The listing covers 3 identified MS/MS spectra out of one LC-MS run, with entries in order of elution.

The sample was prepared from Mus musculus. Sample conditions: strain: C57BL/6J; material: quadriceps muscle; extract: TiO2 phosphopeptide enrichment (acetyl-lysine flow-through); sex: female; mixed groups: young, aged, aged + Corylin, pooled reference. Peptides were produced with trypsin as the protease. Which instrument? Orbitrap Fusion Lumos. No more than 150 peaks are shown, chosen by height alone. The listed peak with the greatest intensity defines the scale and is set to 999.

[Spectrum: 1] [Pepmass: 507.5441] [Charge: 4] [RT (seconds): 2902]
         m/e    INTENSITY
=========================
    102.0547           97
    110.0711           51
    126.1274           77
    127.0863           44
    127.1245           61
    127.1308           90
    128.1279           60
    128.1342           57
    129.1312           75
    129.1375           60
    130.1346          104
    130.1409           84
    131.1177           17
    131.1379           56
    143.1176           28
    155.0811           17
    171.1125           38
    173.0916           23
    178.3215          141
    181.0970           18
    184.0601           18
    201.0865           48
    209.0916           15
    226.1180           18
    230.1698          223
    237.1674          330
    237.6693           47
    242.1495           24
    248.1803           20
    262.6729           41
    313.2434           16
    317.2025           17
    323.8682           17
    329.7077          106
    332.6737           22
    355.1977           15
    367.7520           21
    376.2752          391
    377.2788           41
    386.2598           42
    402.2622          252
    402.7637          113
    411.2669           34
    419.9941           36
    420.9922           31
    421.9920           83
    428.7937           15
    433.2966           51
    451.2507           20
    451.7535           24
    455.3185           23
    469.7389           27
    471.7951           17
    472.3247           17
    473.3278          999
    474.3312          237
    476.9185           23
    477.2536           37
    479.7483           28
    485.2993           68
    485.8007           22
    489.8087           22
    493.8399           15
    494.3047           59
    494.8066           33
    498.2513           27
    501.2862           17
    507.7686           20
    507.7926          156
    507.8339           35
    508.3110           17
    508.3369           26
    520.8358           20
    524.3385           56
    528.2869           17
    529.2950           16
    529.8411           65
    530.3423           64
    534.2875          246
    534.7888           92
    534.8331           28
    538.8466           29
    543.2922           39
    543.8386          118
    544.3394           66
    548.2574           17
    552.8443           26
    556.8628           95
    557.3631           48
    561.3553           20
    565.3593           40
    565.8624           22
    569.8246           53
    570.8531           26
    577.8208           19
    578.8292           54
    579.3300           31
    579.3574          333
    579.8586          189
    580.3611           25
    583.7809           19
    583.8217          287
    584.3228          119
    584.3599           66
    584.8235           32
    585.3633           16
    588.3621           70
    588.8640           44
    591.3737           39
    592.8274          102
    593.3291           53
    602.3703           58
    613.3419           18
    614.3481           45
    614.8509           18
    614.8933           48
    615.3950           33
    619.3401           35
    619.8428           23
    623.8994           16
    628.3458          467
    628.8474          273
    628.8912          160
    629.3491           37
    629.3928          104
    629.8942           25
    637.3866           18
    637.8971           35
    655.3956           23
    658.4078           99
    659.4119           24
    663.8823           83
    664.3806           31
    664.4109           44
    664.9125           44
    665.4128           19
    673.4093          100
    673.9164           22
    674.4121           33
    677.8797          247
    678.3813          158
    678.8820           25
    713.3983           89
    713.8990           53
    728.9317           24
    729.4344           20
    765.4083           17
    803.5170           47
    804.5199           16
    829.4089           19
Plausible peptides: {"(+229.16)-FK(+229.16)SPS(+79.97)VAVAQ(+0.98)PK(+229.16)": "high"}
Protein match: Electrogenic aspartate/glutamate antiporter SLC25A12, mitochondrial (Slc25a12, Q8BH59)
Fragment assignments:
y2 473.3278
b7++ 628.3458
y1 376.2752
b7-H3PO4++ 579.3574
y2++ 237.1674
b6-H2O++ 583.8217
b7++ iso1 628.8474
b3-H2O++ 402.2622
b8++ 677.8797
b5-H2O++ 534.2875
y2 iso1 474.3312
cleaved tag 230.1698
b7-H3PO4++ iso1 579.8586
b8-H3PO4++ 628.8912
b8++ iso1 678.3813
b6-H2O++ iso1 584.3228
b6-H3PO4++ 543.8386
b3-H2O++ iso1 402.7637
reporter ion 130.1346
b8-H3PO4++ iso1 629.3928
b6++ 592.8274
y4 673.4093
b5-H2O++ iso1 534.7888
reporter ion 127.1308
b9++ 713.3983
reporter ion 130.1409
reporter ion 126.1274
reporter ion 129.1312
b6-H3PO4++ iso1 544.3394
y3-H2O 584.3599
reporter ion 127.1245
reporter ion 128.1279
reporter ion 129.1375
b5-H3PO4++ 494.3047
y3 602.3703
reporter ion 128.1342
reporter ion 131.1379
b6++ iso1 593.3291
b9++ iso1 713.8990
internal-AQ(+0.98) 201.0865
y2++ iso1 237.6693
b3-H2O 803.5170
b9-H3PO4++ 664.4109
b9-H3PO4++ iso1 664.9125
y1 iso1 377.2788
b5++ 543.2922
internal-VA 171.1125
b7++ iso2 629.3491
b7-H2O++ 619.3401
b3++ 411.2669
y4 iso1 674.4121
b5-H3PO4++ iso1 494.8066
b6-H2O++ iso2 584.8235
internal-VA-CO 143.1176
b8-H3PO4++ iso2 629.8942
b8++ iso2 678.8820
b7-H3PO4++ iso2 580.3611
internal-AVA 242.1495
b10-H3PO4++ 728.9317
b7-H2O++ iso1 619.8428
y4-H2O 655.3956
y2-H2O 455.3185
internal-AQ(+0.98)-CO 173.0916
b2++ 367.7520
b10-H3PO4++ iso1 729.4344
b9-H3PO4++ iso2 665.4128
y7++ 471.7951
y3-H2O iso1 585.3633
b3-H2O iso1 804.5199

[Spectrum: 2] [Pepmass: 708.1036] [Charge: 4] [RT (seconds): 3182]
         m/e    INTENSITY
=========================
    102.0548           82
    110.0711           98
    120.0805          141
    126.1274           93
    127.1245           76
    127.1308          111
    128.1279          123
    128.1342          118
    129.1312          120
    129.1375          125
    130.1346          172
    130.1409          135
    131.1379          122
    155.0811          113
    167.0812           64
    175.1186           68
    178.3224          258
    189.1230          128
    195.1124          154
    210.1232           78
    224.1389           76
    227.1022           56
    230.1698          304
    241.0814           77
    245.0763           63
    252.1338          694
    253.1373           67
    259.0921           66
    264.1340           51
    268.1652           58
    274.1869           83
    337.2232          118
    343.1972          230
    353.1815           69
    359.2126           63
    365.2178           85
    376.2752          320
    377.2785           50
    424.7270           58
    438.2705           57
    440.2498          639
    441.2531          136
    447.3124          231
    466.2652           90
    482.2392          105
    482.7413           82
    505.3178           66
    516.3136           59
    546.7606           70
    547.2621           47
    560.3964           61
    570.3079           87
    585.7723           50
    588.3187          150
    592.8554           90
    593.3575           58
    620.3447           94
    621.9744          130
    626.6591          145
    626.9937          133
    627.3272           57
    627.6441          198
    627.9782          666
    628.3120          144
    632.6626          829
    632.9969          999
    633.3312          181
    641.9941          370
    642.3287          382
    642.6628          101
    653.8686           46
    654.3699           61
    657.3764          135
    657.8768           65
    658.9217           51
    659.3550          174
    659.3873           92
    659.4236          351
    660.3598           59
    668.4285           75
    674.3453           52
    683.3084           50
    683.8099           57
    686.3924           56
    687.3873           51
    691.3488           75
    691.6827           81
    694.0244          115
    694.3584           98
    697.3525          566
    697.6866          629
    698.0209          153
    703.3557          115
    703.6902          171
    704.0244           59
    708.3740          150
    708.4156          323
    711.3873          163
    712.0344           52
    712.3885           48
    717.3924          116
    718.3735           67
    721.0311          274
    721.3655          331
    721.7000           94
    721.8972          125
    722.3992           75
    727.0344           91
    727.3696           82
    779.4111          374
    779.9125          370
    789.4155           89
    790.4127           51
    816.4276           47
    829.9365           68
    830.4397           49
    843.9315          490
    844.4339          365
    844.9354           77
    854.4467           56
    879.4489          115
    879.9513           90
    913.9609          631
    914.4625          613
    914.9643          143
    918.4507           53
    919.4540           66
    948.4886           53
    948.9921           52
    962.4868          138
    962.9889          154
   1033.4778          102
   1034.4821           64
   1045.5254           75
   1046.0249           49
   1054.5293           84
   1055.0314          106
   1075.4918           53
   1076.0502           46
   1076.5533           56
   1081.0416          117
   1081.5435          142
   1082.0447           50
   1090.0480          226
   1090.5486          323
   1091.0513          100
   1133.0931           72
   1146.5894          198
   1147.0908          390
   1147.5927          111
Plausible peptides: {"(+229.16)-EAGTAPAK(+229.16)EEDEAS(+79.97)PPSALPPGLG": "very high"}
Protein match: MyBP-C slow (Mybpc1, G0YZM8) | Specificity: one end was not made by the enzyme
Fragment assignments:
internal-PPG 252.1338
y5 440.2498
b14-H3PO4++ 913.9609
b14-H3PO4++ iso1 914.4625
b12++ 843.9315
b19-H3PO4++ iso1 1147.0908
b11++ 779.4111
b11++ iso1 779.9125
b12++ iso1 844.4339
b18-H3PO4++ iso1 1090.5486
cleaved tag 230.1698
y4 343.1972
b18-H3PO4++ 1090.0480
b19-H3PO4++ 1146.5894
b5 659.3550
reporter ion 130.1346
b15-H3PO4++ iso1 962.9889
b4 588.3187
b14-H3PO4++ iso2 914.9643
b15-H3PO4++ 962.4868
y5 iso1 441.2531
reporter ion 130.1409
b9++ 657.3764
y2 189.1230
b10++ 721.8972
reporter ion 129.1375
reporter ion 128.1279
reporter ion 131.1379
reporter ion 129.1312
reporter ion 128.1342
b13++ 879.4489
b19-H3PO4++ iso2 1147.5927
reporter ion 127.1308
b17-H3PO4++ iso1 1055.0314
b18-H3PO4++ iso2 1091.0513
reporter ion 126.1274
internal-PPSAL 466.2652
b8++ 592.8554
b13++ iso1 879.9513
b4-H2O 570.3079
internal-LPPG 365.2178
b17-H3PO4++ 1054.5293
imm E 102.0548
b12++ iso2 844.9354
reporter ion 127.1245
b10++ iso1 722.3992
internal-PPSA 353.1815
internal-PPG iso1 253.1373
b9++ iso1 657.8768
b1 359.2126
b5 iso1 660.3598
b8++ iso1 593.3575
internal-PGL 268.1652
internal-AK(+229.16)EE 687.3873

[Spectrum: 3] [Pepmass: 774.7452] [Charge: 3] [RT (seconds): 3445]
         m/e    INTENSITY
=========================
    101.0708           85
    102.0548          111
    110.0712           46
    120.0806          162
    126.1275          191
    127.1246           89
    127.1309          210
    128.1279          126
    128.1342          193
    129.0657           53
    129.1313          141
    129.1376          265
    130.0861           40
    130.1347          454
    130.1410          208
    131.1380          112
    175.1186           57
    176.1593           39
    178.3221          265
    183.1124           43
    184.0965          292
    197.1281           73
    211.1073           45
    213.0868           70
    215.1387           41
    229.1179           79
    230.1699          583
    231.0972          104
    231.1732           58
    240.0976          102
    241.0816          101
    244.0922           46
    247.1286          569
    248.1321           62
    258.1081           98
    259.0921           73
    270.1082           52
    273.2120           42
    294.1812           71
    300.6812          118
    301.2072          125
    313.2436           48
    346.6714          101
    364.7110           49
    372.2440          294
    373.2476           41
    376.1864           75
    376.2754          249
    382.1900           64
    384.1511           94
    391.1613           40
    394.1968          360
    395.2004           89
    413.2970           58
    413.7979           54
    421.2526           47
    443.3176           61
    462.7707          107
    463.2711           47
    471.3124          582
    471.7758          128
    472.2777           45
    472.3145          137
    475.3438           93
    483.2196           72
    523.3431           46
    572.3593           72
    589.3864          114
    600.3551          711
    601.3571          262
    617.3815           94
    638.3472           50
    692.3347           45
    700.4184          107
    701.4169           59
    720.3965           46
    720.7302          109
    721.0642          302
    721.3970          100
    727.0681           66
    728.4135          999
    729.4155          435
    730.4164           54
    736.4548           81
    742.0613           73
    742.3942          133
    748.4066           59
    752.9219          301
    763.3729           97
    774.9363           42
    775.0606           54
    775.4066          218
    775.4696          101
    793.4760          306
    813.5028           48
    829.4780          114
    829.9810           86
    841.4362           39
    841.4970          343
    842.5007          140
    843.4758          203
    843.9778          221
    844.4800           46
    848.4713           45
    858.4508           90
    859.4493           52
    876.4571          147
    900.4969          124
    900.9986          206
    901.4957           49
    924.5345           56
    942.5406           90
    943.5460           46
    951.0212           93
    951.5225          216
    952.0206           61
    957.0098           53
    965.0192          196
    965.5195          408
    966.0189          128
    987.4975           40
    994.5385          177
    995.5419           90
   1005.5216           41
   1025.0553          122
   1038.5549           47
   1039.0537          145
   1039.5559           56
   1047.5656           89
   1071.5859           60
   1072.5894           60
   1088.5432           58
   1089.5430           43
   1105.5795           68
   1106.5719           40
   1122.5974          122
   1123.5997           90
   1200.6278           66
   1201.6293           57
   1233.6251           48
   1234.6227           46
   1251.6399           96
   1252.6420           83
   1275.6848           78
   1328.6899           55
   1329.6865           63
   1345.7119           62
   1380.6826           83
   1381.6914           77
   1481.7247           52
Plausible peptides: {"(+229.16)-AAVEQLTEEQK(+100.02)NEFK(+229.16)": "high"}
Protein match: Troponin C, slow skeletal and cardiac muscles (Tnnc1, P19123)
Fragment assignments:
b5 728.4135
b4 600.3551
cleaved tag 230.1699
b3 471.3124
reporter ion 130.1347
b5 iso1 729.4155
b6 841.4970
b2 372.2440
reporter ion 129.1376
b4 iso1 601.3571
y1 376.2754
reporter ion 127.1309
reporter ion 130.1410
reporter ion 128.1342
reporter ion 126.1275
y5 994.5385
imm F 120.0806
reporter ion 129.1313
b6 iso1 842.5007
b3 iso1 472.3145
reporter ion 128.1279
b1 301.2072
y6 1122.5974
reporter ion 131.1380
imm E 102.0548
a5 700.4184
y7 1251.6399
y6 iso1 1123.5997
y5 iso1 995.5419
b7 942.5406
reporter ion 127.1246
imm Q 101.0708
y7 iso1 1252.6420
y8 1380.6826
y8 iso1 1381.6914
a4 572.3593
y6-NH3 1105.5795
b9 1200.6278
b10 iso1 1329.6865
a3 443.3176
b8 1071.5859
b8 iso1 1072.5894
a5 iso1 701.4169
cleaved tag iso1 231.1732
b9 iso1 1201.6293
b7-H2O 924.5345
b10 1328.6899
b5 iso2 730.4164
y9 1481.7247
y7-H2O 1233.6251
a6 813.5028
b7 iso1 943.5460
y2 523.3431
y7-H2O iso1 1234.6227
a1 273.2120
b2 iso1 373.2476
internal-NEF 391.1613